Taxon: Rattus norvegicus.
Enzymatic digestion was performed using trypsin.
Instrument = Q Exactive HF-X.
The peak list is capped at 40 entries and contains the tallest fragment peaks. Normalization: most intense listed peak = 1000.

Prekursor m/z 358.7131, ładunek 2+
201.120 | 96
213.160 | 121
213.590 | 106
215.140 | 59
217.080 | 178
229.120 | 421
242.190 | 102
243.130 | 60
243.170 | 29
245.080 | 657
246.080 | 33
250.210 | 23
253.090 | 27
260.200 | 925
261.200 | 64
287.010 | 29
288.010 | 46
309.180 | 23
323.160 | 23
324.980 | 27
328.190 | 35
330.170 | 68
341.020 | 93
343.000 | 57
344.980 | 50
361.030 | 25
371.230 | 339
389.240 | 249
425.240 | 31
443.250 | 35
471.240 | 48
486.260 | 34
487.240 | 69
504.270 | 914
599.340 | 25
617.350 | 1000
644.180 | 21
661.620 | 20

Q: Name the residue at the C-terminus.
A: V = valine.

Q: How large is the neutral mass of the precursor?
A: From (m/z − 1.00728) × 2 we get 715.412 Da.

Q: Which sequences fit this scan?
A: VLETVGV (confidence 95%)

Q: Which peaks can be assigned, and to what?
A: 213.160 b2, 425.240 b4-18, 443.250 b4, 486.260 y5-18, 504.270 y5, 599.340 b6, 617.350 y6

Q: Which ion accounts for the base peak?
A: The peak at m/z 617.350 is y6: the last 6 residues (LETVGV), charge 1+.

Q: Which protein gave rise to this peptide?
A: DNA polymerase delta interacting protein 2 (Poldip2, A0A8I6A984), residues 90 to 96.

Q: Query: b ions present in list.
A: b2, b4 and b6.